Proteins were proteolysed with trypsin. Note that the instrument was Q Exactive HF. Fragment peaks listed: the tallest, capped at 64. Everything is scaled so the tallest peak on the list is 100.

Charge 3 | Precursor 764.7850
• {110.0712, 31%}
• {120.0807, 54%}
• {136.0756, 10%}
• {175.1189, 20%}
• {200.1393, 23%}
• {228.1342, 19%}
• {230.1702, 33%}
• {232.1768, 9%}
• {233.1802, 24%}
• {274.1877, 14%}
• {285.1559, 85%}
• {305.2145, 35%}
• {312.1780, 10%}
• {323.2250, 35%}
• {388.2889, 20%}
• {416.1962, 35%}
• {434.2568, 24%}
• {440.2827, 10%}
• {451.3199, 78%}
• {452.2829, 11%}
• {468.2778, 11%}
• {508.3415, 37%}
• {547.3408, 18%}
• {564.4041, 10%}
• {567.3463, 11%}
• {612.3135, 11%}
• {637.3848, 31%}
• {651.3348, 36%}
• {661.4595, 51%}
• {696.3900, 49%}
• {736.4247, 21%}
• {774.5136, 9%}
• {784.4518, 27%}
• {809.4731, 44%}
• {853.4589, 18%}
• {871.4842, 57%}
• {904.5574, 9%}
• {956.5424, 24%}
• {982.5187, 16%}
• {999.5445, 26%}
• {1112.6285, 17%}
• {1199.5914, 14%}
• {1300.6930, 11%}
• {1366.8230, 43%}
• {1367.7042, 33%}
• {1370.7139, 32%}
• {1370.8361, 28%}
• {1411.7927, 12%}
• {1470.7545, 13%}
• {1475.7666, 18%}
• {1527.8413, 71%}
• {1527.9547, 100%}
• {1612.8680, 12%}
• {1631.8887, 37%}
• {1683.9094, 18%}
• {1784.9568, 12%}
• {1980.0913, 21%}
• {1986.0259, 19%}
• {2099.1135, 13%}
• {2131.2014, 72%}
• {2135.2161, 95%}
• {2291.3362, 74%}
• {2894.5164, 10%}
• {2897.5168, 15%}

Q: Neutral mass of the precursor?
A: Using (m/z − 1.00728) × 3, the mass is 2291.333 Da.

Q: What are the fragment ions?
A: 120.0807 is F immonium; 305.2145 is intact tag; 451.3199 is y1+; 452.2829 is b1+; 564.4041 is y2+; 612.3135 is b2+; 661.4595 is y3+; 853.4589 is b4+; 1199.5914 is b7+; 1631.8887 is b8+

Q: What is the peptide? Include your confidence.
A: (tmtpro)-FC(cam)LQSC(cam)VK(tmtpro)PLK(tmtpro)
Match confidence: 99%
Other candidates: none

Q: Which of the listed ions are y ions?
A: y1, y2 and y3.

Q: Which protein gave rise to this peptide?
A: Glutaminase kidney isoform, mitochondrial (Gls, P13264), residues 287 to 297.

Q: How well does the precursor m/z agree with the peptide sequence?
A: The calculated value is m/z 764.7845, and the resulting error is +0.7 ppm.

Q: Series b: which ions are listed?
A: b1, b2, b4, b7 and b8.